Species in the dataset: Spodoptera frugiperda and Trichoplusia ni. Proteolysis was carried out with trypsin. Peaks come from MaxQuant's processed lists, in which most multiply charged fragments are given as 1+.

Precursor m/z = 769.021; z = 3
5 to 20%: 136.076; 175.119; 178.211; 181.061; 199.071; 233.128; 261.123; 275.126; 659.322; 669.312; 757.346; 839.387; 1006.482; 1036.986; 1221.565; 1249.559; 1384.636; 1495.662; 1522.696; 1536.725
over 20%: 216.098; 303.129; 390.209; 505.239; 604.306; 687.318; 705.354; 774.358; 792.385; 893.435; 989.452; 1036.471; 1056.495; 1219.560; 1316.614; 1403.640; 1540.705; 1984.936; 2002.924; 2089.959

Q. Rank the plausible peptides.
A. SQSPIDHHSPYYTSTVDSQR
P(correct): 99%

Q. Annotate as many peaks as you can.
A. 136.076 -> Y immonium; 175.119 -> y1; 199.071 -> b2-17; 216.098 -> b2; 233.128 -> int PY-28; 261.123 -> int PY; 275.126 -> int HH; 303.129 -> b3; 390.209 -> y3; 505.239 -> y4; 604.306 -> y5; 687.318 -> int PIDHHS; 705.354 -> y6; 757.346 -> b13^2+; 792.385 -> y7; 839.387 -> y14^2+; 893.435 -> y8; 989.452 -> b9; 1036.471 -> y18-18^2+; 1056.495 -> y9; 1219.560 -> y10; 1221.565 -> a11; 1249.559 -> b11; 1316.614 -> y11; 1403.640 -> y12; 1495.662 -> b13-18; 1522.696 -> y13-18; 1540.705 -> y13; 2002.924 -> y17; 2089.959 -> y18

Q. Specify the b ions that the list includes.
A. b2, b3, b9, b11 and b13.

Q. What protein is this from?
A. Zinc finger protein-like 1 homolog (LOC113504843, A0A7E5WQV3, Trichoplusia ni), residues 151 to 170.

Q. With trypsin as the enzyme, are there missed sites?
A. None.